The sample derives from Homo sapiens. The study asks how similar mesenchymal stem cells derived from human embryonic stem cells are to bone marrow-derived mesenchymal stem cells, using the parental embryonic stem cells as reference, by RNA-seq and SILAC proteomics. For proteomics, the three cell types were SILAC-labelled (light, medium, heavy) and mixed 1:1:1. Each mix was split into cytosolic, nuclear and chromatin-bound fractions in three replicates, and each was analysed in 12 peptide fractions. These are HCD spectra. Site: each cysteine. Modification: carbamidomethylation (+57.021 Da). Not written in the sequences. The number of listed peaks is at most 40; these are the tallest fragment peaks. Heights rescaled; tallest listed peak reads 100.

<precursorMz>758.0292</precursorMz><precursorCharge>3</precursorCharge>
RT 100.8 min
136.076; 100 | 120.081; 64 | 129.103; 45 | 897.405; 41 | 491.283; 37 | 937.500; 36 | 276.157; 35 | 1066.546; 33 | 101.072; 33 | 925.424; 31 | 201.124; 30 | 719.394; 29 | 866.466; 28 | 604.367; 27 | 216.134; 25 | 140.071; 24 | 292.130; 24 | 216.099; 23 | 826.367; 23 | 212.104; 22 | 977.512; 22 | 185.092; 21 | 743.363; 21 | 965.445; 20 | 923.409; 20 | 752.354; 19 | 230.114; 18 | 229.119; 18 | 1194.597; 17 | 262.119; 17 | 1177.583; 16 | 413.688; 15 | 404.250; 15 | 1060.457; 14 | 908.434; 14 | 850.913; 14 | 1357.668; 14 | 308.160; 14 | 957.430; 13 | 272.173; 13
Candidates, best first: {"QTIDNSQGAYQEAFDISKKE": "99%"}
Formula: C97H150N26O37
Precursor error: +0.1 ppm
Measured neutral mass: 2271.066 Da
Order not fixed by the main ion series: Q1-T2, D4-N5, S6-Q7, G8-A9, K19-E20
Fragment assignments: y2 (276.157); y3 (404.250); y4 (491.283); y5 (604.367); y6 (719.394); y7 (866.466); y8 (937.500); y9 (1066.546); y10 (1194.597); y11 (1357.668); y13^2 (743.363); y15^2 (850.913); y17^2 (965.445); b2 (230.114); y10-17 (1177.583); b2-18 (212.104); b8-18 (826.367); b9-18 (897.405); a1 (101.072); parent-17^3 (752.354); internal IS (201.124); internal SQ (216.099); internal SK (216.134); internal ID (229.119); internal YQ (292.130); immonium F (120.081); immonium Y (136.076)